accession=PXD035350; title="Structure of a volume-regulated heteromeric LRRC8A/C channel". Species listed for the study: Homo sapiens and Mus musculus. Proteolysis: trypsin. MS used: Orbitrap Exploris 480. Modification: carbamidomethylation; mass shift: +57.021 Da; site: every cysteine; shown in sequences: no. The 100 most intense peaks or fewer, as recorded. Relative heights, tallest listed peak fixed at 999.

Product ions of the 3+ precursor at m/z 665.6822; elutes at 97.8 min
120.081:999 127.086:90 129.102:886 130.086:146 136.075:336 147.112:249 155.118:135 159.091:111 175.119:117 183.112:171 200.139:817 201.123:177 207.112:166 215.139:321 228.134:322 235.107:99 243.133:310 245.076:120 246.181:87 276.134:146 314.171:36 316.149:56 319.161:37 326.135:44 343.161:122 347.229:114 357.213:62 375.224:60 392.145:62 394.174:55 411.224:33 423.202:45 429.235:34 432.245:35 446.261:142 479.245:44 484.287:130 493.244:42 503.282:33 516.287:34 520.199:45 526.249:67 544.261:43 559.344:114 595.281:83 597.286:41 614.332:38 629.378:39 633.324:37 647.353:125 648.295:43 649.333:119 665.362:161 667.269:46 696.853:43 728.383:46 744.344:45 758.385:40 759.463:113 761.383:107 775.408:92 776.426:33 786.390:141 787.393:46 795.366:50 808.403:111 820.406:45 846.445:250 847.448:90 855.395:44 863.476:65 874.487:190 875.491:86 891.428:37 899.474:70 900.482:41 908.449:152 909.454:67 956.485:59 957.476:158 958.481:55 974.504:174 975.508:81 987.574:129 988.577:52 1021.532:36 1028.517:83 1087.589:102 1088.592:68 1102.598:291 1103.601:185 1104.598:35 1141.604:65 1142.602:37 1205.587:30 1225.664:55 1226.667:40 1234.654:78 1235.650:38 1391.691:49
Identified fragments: 147.112 -> y1 +K; 394.174 -> y3 +CS; 493.244 -> y4 +V; 649.333 -> y6 +GV; 786.390 -> y7 +H; 899.474 -> y8 +I; 1028.517 -> y9 +E; 1141.604 -> y10 +L; 1391.691 -> y12 +SY; 820.406 -> y14++ +TF; 243.133 -> b2 +LE; 129.102 -> y1-H2O; 130.086 -> y1-NH3; 215.139 -> a2; 120.081 -> immonium F; 136.075 -> immonium Y; 787.393 -> y7 13C; 900.482 -> y8 13C; 1142.602 -> y10 13C
Call: LELTFSYLEIHGVVCSK [99%]
PTMs: only the fixed ones; Formula: C91H143N21O27S; Precursor error: +3.2 ppm; Source protein: F-actin-uncapping protein LRRC16A (CARMIL1, Q5VZK9); Species: Homo sapiens; Measured neutral mass: 1994.025 Da; Residues whose order the peaks leave open: L1-E2, T4-F5, S6-Y7, G12-V13, C15-S16
Apparently also in the isolation window: IKDEFQFLQAQYHSLK (3+, m/z 665.68): 347.229 -> y3; 357.213 -> b3; 484.287 -> y4; 633.324 -> b5; 647.353 -> y5; 761.383 -> b6; 775.408 -> y6; 846.445 -> y7; 908.449 -> b7; 974.504 -> y8; 1021.532 -> b8; 1087.589 -> y9; 1234.654 -> y10